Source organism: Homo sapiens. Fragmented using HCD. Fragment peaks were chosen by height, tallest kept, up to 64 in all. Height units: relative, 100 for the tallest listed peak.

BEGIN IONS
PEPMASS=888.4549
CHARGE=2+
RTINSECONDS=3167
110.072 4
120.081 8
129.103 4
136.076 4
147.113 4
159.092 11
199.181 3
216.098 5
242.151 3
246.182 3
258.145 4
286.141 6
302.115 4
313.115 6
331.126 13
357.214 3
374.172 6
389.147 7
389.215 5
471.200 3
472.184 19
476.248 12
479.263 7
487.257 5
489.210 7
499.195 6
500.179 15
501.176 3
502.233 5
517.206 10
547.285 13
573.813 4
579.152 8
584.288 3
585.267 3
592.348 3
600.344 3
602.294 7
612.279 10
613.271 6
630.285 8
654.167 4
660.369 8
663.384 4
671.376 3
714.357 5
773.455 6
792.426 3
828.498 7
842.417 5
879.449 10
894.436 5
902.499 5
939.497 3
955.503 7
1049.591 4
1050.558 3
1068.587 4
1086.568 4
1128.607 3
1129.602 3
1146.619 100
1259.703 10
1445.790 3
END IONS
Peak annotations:
imm F: 120.081
y1-H2O+: 129.103
y1+: 147.113
imm W: 159.092
b2+: 216.098
y2-NH3+: 258.145
int(DW): 302.115
b3-H2O+: 313.115
b3+: 331.126
int(PFE): 374.172
int(SDW): 389.147
y4+: 389.215
y5+: 476.248
int(LPFE): 487.257
a4+: 489.210
b4-H2O+: 499.195
b4-NH3+: 500.179
int(SDWL): 502.233
b4+: 517.206
y6+: 547.285
y11++: 573.813
int(PFELL): 600.344
a5+: 602.294
b5-H2O+: 612.279
b5+: 630.285
y7+: 660.369
int(PFELLA): 671.376
y8+: 773.455
precursor-H2O++: 879.449
y9+: 902.499
y11-H2O+: 1128.607
y11-NH3+: 1129.602
y11+: 1146.619
y12+: 1259.703
y13+: 1445.790
Suggested sequence: QSDWLPFELLASGGQK [confident, 99%]
PTMs: none | Mass error: +3.5 ppm | Intensity explained: 71% | Cleavages seen: 11 of 15 | Organism: Homo sapiens | Order not shown by the fragments: Q1-S2, P6-F7, G13-Q15